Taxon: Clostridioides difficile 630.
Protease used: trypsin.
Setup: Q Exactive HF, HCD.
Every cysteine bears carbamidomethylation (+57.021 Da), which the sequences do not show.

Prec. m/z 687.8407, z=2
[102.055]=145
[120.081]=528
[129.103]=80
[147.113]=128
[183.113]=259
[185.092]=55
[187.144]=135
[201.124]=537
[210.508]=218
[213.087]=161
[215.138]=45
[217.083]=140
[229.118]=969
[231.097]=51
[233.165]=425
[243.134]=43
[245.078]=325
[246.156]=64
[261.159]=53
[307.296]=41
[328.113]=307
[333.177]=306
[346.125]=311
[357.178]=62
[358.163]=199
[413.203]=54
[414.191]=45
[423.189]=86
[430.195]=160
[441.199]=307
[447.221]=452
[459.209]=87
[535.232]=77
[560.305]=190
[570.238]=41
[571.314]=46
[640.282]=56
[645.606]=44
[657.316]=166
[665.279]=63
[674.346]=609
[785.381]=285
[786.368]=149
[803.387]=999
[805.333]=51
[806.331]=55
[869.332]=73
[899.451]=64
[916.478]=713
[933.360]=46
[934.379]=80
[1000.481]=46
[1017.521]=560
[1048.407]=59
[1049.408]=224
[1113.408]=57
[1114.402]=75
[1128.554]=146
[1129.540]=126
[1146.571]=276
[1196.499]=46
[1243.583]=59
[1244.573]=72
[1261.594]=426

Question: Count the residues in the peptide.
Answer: It contains 12 residues.

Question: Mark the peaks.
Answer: 102.055 -> immonium E, 129.103 -> y1-H2O, 147.113 -> y1, 187.144 -> internal-TL-CO, 201.124 -> a2, 213.087 -> internal-ET-H2O, 215.138 -> internal-TL, 217.083 -> internal-DE-CO, 229.118 -> b2, 231.097 -> internal-ET, 243.134 -> internal-LE, 245.078 -> internal-DE, 328.113 -> internal-DET-H2O, 333.177 -> y3, 346.125 -> internal-DET, 357.178 -> internal-LEN, 358.163 -> b3, 430.195 -> y4-NH3, 441.199 -> b4-H2O, 447.221 -> y4, 459.209 -> b4, 560.305 -> y5, 657.316 -> y6-NH3, 674.346 -> y6, 785.381 -> y7-H2O, 786.368 -> y7-NH3, 803.387 -> y7, 899.451 -> y8-NH3, 916.478 -> y8, 1017.521 -> y9, 1128.554 -> y10-H2O, 1129.540 -> y10-NH3, 1146.571 -> y10, 1243.583 -> y11-H2O, 1244.573 -> y11-NH3, 1261.594 -> y11

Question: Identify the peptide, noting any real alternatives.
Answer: IDETLENLNGEK
Conf.: 0.99
Alternative assignments: none

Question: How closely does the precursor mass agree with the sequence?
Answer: Calculated m/z 687.8410 implies an error of -0.4 ppm.

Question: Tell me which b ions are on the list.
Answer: b2, b3 and b4.

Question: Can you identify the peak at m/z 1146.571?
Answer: At m/z 1146.571 the ion is y10, which denotes the last 10 residues (ETLENLNGEK), charge 1+.

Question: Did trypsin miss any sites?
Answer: Missed cleavages: none.